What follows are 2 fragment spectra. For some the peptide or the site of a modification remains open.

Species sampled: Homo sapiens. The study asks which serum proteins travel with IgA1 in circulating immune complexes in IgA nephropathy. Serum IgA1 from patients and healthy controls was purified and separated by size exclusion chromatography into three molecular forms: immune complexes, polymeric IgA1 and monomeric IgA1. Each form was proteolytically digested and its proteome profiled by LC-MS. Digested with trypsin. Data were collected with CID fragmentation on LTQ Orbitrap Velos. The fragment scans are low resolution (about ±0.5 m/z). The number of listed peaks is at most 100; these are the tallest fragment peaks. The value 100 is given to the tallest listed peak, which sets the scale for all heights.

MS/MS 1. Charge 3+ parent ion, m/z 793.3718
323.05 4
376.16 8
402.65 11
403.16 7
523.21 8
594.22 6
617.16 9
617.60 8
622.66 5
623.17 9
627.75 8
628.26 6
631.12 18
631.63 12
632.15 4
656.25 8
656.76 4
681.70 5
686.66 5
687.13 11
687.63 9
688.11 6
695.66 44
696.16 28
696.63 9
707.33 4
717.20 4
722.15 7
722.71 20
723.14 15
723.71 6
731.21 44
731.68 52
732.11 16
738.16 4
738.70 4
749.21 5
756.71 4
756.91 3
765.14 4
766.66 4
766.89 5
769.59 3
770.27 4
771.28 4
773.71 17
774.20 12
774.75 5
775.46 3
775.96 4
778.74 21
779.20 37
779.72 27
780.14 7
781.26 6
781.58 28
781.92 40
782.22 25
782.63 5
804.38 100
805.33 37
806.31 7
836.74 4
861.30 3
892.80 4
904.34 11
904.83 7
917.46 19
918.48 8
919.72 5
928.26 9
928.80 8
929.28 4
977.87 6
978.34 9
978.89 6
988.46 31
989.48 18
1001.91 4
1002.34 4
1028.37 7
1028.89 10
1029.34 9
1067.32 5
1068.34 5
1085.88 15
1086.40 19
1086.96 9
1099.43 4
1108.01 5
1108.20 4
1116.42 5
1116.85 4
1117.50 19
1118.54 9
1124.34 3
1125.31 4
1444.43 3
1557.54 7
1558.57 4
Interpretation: KGETFSC(+45.99)M(+15.99)VGHEALPLAFTQK with a sodium ion in place of a proton (+21.982 Da) (unlocalised)
Assignment confidence: 40%
Precursor neutral mass: 2377.094 Da
Fragment ions:
376.16	y3
402.65	y7^2
523.21	y4
594.22	y5
627.75	y11^2
631.12	b11^2
656.25	y12^2
687.13	b12-NH3^2 or b12-H2O^2
695.66	b12^2
707.33	y6
722.71	b13-NH3^2 or b13-H2O^2
731.21	b13^2
778.74	b14-H2O^2
779.20	y14^2
804.38	y7
805.33	y7+i
892.80	b16^2
917.46	y8
918.48	y8+i
928.26	b17^2
988.46	y9
989.48	y9+i
1001.91	b18^2
1067.32	b9
1117.50	y10
1118.54	y10+i
1124.34	b10

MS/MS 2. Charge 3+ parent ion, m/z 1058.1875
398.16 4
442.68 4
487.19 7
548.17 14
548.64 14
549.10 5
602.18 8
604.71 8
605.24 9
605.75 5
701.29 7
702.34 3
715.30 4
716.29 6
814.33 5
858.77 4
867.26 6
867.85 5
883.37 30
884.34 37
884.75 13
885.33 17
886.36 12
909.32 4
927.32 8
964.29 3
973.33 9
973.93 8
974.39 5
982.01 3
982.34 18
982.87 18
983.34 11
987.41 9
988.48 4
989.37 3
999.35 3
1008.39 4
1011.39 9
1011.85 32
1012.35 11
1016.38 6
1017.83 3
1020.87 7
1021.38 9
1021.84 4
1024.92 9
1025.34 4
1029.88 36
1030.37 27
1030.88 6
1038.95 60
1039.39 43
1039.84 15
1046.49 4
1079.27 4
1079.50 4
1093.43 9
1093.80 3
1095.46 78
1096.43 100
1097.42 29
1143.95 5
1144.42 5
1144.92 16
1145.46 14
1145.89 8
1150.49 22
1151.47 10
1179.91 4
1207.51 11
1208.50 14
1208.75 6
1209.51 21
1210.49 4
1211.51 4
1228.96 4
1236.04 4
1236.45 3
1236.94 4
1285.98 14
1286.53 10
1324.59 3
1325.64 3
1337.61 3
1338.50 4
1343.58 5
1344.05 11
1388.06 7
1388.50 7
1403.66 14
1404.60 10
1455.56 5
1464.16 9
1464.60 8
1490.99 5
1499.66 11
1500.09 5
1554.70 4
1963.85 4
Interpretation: IGNTFYVNVSLQC[+45.9877]LTYTLPLSNYM[+15.9949]LSR
Assignment confidence: 90%
Precursor neutral mass: 3171.541 Da
Fragment ions:
548.17	b10^2
605.24	y10^2 or b11^2
886.36	y7
909.32	b8
973.33	b17-H2O^2
982.34	b17^2 or y8-NH3
999.35	y8
1008.39	b9
1029.88	b18-H2O^2
1038.95	b18^2
1095.46	b10
1096.43	y9
1097.42	y9+i
1143.95	b20^2
1208.50	b11
1209.51	y10
1210.49	y10+i
1499.66	b26^2
1963.85	b17